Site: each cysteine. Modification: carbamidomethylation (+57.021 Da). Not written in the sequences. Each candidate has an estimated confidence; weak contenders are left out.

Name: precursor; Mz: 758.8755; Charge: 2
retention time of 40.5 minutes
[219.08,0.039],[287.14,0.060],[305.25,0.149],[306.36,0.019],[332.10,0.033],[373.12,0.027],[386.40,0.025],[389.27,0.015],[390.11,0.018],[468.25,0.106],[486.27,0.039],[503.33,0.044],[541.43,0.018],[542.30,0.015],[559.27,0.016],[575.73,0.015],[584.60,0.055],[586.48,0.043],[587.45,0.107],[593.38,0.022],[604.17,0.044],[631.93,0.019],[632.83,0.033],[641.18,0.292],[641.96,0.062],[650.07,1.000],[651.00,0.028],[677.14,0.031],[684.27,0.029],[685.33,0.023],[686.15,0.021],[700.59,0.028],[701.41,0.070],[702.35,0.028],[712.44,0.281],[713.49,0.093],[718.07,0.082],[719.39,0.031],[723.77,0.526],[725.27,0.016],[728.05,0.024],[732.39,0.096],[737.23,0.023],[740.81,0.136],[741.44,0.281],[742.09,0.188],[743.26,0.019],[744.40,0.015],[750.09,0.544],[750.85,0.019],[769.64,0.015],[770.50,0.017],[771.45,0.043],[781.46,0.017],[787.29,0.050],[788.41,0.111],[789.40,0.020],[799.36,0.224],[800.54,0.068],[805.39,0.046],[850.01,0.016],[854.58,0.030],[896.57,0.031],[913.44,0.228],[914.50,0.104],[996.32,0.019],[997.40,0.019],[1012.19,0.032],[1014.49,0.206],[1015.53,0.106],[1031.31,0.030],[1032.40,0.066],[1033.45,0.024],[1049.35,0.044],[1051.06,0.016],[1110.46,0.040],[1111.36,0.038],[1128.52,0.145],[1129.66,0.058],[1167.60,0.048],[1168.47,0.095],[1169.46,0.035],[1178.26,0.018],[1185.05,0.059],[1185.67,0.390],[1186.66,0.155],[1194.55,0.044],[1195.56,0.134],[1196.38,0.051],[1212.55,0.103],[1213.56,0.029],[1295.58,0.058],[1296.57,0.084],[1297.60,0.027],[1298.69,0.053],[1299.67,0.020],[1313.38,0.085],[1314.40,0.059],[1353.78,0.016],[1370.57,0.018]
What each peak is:
mz,ion
305.25,y3 +TGK
468.25,y4 +Y
712.44,y6 +PF
799.36,y7 +S
913.44,y8 +N
1014.49,y9 +T
1128.52,y10 +N
1185.67,y11 +G
593.38,y11²⁺
1298.69,y12 +I
650.07,y12²⁺
219.08,b2 +FA
332.10,b3 +I
389.27,b4 +G
503.33,b5 +N
604.17,b6 +T
805.39,b8 +NS
1212.55,b11 +PFY
287.14,y3-H2O
1110.46,y10-H2O
1167.60,y11-H2O
1168.47,y11-NH3
486.27,b5-NH3
701.41,b7-NH3
787.29,b8-H2O
788.41,b8-NH3
1032.40,b10-NH3
1194.55,b11-H2O
1195.56,b11-NH3
1295.58,b12-H2O
1296.57,b12-NH3
750.09,prec-H2O²⁺
702.35,b7-NH3 M+1
713.49,y6 M+1
789.40,b8-NH3 M+1
800.54,y7 M+1
914.50,y8 M+1
1015.53,y9 M+1
1033.45,b10-NH3 M+1
1129.66,y10 M+1
1169.46,y11-NH3 M+1
1186.66,y11 M+1
1196.38,b11-NH3 M+1
1213.56,b11 M+1
1297.60,b12-NH3 M+1
1299.67,y12 M+1
Peptide: FAIGNTNSPFYTGK
Confidence: secure, 99%
Monoisotopic mass: 1515.7358 Da; Precursor mass error: +0.4 ppm; Share of listed intensity explained: 64%; Bond coverage: 9 of 13; Observed mass: 1515.736 Da; Order not shown by the fragments: F1-A2, P9-F10, T12-K14

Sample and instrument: The sample originates from Verticillium longisporum. Experimental condition: strain: Vl43; material: culture supernatant (exoproteome); medium: simulated xylem medium; time: 4 days in test medium after 4 days pre-culture. The sample was digested using trypsin. Run on LTQ Orbitrap Velos, fragmented with CID. Fragment tolerance: 0.5 m/z.